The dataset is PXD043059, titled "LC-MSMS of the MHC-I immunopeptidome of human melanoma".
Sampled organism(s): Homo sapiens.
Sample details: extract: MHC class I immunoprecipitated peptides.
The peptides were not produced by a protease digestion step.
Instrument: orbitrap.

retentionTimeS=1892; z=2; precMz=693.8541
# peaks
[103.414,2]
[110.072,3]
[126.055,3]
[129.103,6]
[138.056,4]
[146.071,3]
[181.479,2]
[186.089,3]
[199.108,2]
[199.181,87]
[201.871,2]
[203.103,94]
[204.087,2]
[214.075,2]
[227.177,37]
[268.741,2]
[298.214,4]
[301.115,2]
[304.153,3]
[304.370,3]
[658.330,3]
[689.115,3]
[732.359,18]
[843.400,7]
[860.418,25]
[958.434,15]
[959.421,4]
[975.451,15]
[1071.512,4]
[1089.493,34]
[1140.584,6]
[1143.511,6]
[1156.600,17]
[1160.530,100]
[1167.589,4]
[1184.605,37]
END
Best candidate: IIANDQGNRTTPS, 70% or ILANDQGNRTTPS, 30%
Neutral mass: 1385.694 Da
Annotation for the first candidate: y11 1160.530; y2 203.103; a2 199.181; b11 1184.605; b2 227.177; y10 1089.493; y8 860.418; y7 732.359; y9 975.451; y9-NH3 958.434; y8-NH3 843.400; y11-NH3 1143.511; b3 298.214; b11-NH3 1167.589; y3 304.153; int. AN 186.089; int. AND 301.115; int. TP 199.108